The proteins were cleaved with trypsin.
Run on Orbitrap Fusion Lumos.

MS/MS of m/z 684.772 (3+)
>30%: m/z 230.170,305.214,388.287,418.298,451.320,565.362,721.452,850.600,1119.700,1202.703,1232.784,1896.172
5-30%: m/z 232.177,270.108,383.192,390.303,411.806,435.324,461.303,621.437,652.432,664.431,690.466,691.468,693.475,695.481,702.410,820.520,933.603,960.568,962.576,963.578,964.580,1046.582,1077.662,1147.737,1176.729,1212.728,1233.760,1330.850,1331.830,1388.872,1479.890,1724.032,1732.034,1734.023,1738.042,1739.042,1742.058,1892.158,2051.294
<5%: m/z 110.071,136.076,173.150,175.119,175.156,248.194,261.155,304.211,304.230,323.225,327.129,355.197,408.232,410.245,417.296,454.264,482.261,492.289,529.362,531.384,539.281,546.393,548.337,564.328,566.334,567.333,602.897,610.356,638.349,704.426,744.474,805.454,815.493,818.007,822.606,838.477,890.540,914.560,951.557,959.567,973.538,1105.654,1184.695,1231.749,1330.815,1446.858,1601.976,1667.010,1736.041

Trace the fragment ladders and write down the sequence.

From precursor m/z 684.772 and charge 3+, the neutral mass comes to 2051.294 Da.

The y ladder begins at 19.018 (water plus a proton) and is read from the C-terminus:
y1 451.320: +432.302 = K(+304.21)
y2 565.362: +114.042 = N
y3 664.431: +99.069 = V
y4 721.452: +57.021 = G
y5 820.520: +99.068 = V
y6 933.603: +113.083 = L/I
y8 1105.654: +172.051 = a gap that fits D + G (order open)
y9 1202.703: +97.049 = P
Remaining mass between the last y ion and MH+: 849.60 = a gap that fits K(+304.21) + L/I, after taking off the terminal +304.21 (order open)

We read the b series from the N-terminus, starting from a proton (1.007):
b1 418.298: +417.291 = L/I with the terminal +304.21
b2 850.600: +432.302 = K(+304.21)
b? 1119.700: +269.100 = a stretch that the mass alone does not identify
b? 1232.784: +113.084 = L/I
b? 1388.872: +156.088 = a gap that fits R, or G + V (order open)
b? 1601.976: +213.104 = a gap that fits G + R, or N + V (order open)
Last b ion to whole peptide (MH+, less water): 432.31 = K(+304.21)

Together the steps give (+304.21)-LK(+304.21)P{172.051}LVGVNK(+304.21), with each open stretch written as its mass. Leu and Ile weigh the same, so both are written L.

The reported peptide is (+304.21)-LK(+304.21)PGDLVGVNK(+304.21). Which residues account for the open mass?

Gap 172.051 -> GD (172.048)
Its calculated mass is 2051.292 Da, and the precursor gives 2051.294.

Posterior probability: 99%
Peaks accounted for:
270.108 → PGD internal
305.214 → tag ion
383.192 → PGDL internal
390.303 → a1
418.298 → b1
451.320 → y1
482.261 → PGDLV internal
539.281 → PGDLVG internal
548.337 → y2-NH3
565.362 → y2
664.431 → y3
702.410 → K(+304.21)PGD internal
704.426 → y4-NH3
721.452 → y4
744.474 → b9^2
818.007 → y10^2
820.520 → y5
822.606 → a2
850.600 → b2
933.603 → y6
1105.654 → y8
1119.700 → b5
1184.695 → y9-H2O
1202.703 → y9
1232.784 → b6
1388.872 → b8
1601.976 → b10